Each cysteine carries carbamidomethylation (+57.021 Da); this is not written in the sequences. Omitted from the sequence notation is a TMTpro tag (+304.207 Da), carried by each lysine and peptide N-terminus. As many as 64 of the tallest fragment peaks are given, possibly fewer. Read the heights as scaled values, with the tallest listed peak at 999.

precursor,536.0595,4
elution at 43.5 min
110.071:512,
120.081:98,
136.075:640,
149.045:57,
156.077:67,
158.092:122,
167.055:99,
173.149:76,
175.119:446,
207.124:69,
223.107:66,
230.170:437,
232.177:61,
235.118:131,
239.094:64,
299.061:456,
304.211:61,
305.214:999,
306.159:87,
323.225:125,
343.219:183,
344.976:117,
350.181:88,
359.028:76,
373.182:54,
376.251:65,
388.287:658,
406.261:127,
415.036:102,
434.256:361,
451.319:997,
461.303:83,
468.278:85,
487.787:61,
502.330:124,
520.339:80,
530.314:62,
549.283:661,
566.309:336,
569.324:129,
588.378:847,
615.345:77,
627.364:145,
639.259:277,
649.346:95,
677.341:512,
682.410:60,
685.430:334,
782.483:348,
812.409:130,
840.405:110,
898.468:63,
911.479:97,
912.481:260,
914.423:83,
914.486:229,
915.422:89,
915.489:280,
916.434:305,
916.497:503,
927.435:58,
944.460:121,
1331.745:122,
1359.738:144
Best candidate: EDQYSKPPHK
How sure: secure
Modifications: only the fixed ones | Chemical formula: C78[13C]21H156N18[15N]6O27 | Mass error: -0.4 ppm | Protein: Fibronectin type III domain-containing protein 3B (Fndc3b, Q6NWW9) | Location: 184-193 | Species: Mus musculus | Measured neutral mass: 2140.209 Da
Assigned peaks:
| m/z | ion |
|---|---|
| 110.071 | imm H |
| 136.075 | imm Y |
| 207.124 | internal PH-CO |
| 235.118 | internal PH |
| 305.214 | tag ion |
| 343.219 | y3++ |
| 406.261 | a1 |
| 434.256 | b1 |
| 451.319 | y1 |
| 502.330 | internal SK-H2O |
| 520.339 | internal SK |
| 549.283 | b2 |
| 588.378 | y2 |
| 649.346 | a3 |
| 677.341 | b3 |
| 685.430 | y3 |
| 782.483 | y4 |
| 812.409 | a4 |
| 840.405 | b4 |
| 927.435 | b5 |
| 1331.745 | a6 |
| 1359.738 | b6 |

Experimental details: The sample derives from Mus musculus. Sample details: material: chondrocytes; extract: total protein (unenriched); fraction: 05. Proteins were subjected to digestion with trypsin. Spectra from Orbitrap Fusion Lumos.